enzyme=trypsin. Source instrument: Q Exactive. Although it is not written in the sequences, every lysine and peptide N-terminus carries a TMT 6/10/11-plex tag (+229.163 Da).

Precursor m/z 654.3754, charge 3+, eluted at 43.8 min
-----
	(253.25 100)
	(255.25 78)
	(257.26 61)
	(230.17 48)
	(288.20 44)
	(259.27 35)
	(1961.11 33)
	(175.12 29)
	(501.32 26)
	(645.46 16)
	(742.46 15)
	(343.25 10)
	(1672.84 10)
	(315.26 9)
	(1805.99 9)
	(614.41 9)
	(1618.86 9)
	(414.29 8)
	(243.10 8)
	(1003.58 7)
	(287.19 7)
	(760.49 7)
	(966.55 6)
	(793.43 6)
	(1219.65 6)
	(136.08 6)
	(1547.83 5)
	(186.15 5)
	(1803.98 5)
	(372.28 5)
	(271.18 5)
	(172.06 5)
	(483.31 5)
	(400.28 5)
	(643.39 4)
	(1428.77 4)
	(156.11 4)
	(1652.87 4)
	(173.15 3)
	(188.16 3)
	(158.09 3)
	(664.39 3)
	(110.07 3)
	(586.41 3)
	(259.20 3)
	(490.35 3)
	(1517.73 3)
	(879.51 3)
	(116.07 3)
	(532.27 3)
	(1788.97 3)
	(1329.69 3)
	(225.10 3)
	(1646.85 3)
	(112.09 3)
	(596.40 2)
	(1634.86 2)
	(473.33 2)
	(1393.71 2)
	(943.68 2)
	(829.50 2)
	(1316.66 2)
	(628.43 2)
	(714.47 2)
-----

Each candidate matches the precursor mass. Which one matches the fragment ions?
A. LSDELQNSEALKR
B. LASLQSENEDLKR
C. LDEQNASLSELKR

Choice B (LASLQSENEDLKR). Matched fragment ions of the b and y series: 5 for A, 14 for B and 5 for C.

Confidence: 0.99
Peak labels: 230.17 whole tag; 1961.11 parent; 175.12 y1; 501.32 b3; 645.46 y3; 742.46 b5; 343.25 b1; 315.26 a1; 614.41 b4; 1618.86 y12; 414.29 b2; 1003.58 y6; 760.49 y4; 1219.65 y8; 1547.83 y11; 483.31 b3-H2O; 158.09 y1-NH3; 586.41 a4; 1329.69 y9-H2O; 112.09 Imm-R-NH3; 596.40 b4-H2O; 473.33 a3; 829.50 b6; 1316.66 b10; 628.43 y3-NH3; 714.47 a5
Apparently also in the isolation window: GITYEYKDEDLR (3+), giving 288.20 y2; 400.28 b2; 532.27 y4; 664.39 b4; 793.43 b5; 1428.77 b8; 1672.84 b10